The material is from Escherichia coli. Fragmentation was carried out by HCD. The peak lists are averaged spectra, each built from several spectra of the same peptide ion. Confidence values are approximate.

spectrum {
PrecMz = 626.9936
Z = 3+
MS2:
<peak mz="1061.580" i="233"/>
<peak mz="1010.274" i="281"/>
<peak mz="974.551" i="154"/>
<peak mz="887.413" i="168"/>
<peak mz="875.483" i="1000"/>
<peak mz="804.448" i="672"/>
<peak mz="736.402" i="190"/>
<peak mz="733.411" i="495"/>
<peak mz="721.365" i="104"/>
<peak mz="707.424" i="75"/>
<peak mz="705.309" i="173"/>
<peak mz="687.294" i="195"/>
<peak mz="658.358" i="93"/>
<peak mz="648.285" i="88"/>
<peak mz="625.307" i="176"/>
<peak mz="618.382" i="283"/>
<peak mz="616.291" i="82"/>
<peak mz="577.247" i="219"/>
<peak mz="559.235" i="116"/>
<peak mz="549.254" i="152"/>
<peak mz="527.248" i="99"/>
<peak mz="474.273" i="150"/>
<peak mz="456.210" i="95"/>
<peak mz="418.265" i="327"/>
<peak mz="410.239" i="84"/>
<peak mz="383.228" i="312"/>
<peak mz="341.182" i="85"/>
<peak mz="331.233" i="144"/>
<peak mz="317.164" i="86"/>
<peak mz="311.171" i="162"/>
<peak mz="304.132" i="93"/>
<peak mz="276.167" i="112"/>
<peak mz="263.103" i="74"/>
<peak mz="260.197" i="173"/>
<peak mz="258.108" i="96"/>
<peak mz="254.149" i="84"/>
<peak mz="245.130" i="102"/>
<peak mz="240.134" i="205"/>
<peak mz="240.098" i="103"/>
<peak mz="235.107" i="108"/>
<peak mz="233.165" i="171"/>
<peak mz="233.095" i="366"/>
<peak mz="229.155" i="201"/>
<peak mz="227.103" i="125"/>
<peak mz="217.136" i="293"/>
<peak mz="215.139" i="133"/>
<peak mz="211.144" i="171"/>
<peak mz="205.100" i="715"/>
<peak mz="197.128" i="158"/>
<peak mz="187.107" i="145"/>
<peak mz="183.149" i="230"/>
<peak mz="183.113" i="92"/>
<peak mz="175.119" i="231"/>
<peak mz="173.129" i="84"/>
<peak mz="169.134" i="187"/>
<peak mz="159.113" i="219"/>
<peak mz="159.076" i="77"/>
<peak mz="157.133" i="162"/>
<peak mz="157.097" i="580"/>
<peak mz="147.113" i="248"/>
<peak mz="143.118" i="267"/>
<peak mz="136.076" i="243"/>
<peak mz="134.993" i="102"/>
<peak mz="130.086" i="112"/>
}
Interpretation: TMACGIAGLSVAADSLSAIK
Match probability: 0.99
Mods: none
Calculated mass: 1877.9591 Da
Intensity explained: 51%
Protein: Formate acetyltransferase 1 (pflB, P09373)
Position in protein: 522-541
Protein's organism: Escherichia coli
Residues the ladder does not order: T1-M2, C4-I6, S15-L16
What each peak is: 147.113 = y1 | 260.197 = y2 | 331.233 = y3 | 418.265 = y4 | 618.382 = y6 | 733.411 = y7 | 804.448 = y8 | 875.483 = y9 | 974.551 = y10 | 1061.580 = y11 | 233.095 = b2 | 304.132 = b3 | 577.247 = b6 | 648.285 = b7 | 705.309 = b8 | 130.086 = y1-NH3 | 559.235 = b6-H2O | 687.294 = b8-H2O | 887.413 = b10-H2O | 205.100 = a2 | 549.254 = a6 | 159.076 = int SA | 159.113 = int SV-CO | 187.107 = int SV | 258.108 = int AAD